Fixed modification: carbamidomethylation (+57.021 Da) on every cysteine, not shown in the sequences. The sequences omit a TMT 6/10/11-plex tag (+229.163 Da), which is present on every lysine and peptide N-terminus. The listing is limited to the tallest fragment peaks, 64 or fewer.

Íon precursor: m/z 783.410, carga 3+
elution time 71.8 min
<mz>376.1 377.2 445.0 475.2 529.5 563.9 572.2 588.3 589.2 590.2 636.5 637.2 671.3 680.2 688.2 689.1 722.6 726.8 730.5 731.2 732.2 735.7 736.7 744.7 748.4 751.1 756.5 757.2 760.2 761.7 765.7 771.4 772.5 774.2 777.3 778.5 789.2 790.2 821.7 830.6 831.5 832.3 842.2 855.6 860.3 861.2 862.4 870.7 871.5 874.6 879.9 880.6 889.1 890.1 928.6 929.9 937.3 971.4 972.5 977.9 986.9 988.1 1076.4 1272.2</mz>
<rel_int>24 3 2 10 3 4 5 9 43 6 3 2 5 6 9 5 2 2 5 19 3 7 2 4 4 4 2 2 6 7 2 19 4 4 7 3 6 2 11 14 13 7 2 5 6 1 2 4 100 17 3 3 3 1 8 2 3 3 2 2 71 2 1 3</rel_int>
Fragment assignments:
* 376.1 = y1 +K
* 475.2 = y2 +V
* 589.2 = y3 +N
* 688.2 = y4 +V
* 789.2 = y5 +T
* 860.3 = y6 +A
* 730.5 = y12++
* 588.3 = b3 +CVV
* 760.2 = b5 +TA
* 889.1 = b6 +E
* 680.2 = b11++
* 744.7 = b12++ +E
* 937.3 = b16++
* 986.9 = b17++ +V
* 572.2 = y3-NH3
* 871.5 = b15-H2O++
* 928.6 = b16-H2O++
* 771.4 = b13-H2O++ or y5-H2O
* 830.6 = b14++ or y14++
* 377.2 = y1 13C
* 590.2 = y3 13C
* 790.2 = y5 13C
* 861.2 = y6 13C
* 890.1 = b6 13C
Candidate: CVVTAEDGT[-18.0106]QSEATVNVK (0.65); or CVVTAEDGTQS[-18.0106]EATVNVK (0.10); or CVVTAED[-18.0106]GTQSEATVNVK (0.05)
Observed mass: 2347.208 Da

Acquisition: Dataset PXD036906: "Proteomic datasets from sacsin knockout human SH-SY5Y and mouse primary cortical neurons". The sample was sourced from Mus musculus. Peptides were generated by digestion with trypsin. Fragmentation by CID. Fragment masses are of low resolution, good to about 0.5 m/z.